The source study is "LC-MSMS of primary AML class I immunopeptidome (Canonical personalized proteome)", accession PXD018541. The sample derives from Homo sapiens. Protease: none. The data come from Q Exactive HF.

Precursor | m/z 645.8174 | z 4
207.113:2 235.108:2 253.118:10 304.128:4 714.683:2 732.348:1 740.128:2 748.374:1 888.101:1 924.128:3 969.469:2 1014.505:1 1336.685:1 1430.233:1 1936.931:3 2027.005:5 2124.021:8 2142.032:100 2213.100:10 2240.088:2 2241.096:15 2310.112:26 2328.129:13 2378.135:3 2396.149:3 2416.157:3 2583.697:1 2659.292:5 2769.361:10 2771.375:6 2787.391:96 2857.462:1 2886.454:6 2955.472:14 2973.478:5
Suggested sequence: GFGGKKKGSKWNTRESYDDVSSF
Estimated confidence: 0.60
Measured neutral mass: 2579.240 Da
Assigned peaks: 235.108 is y(2)-H2O, 253.118 is y(2), 714.683 is b(19)+++, 2027.005 is b(18), 2124.021 is b(19)-H2O, 2142.032 is b(19), 2213.100 is a(20), 2241.096 is b(20), 2310.112 is b(21)-H2O, 2328.129 is b(21)